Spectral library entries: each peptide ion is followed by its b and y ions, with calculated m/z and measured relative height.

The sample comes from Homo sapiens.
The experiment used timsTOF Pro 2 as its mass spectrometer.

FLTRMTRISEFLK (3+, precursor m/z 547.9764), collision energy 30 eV
260.1969,496 y2
453.7525,677 b7++
497.2900,999 y8++
510.2946,757 b8++
518.3085,862 b4
562.8102,62 y9++
618.3319,912 b10++
623.3399,509 y5
691.3846,639 y11++
691.8661,769 b11++
736.4240,677 y6
747.9267,559 y12++
748.4081,912 b12++

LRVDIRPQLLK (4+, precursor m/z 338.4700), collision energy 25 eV
260.1969,586 y2
270.1924,999 b2
369.2609,464 b3
377.2401,541 b6++
377.7503,599 y6++
434.2924,889 y7++
484.2878,535 b4
489.7958,793 b8++
597.3719,277 b5
598.3923,84 y5

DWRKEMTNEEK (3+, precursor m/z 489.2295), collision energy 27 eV
276.1554,938 y2
358.1797,846 b5++
423.7000,711 b6++
458.2146,460 b3
519.2409,613 y4
582.7875,748 y9++
586.3096,699 b4
595.7666,576 b9++
620.2886,999 y5
660.2879,686 b10++
675.8271,539 y10++
715.3522,766 b5
751.3291,67 y6
846.3927,343 b6
880.3717,447 y7
947.4404,423 b7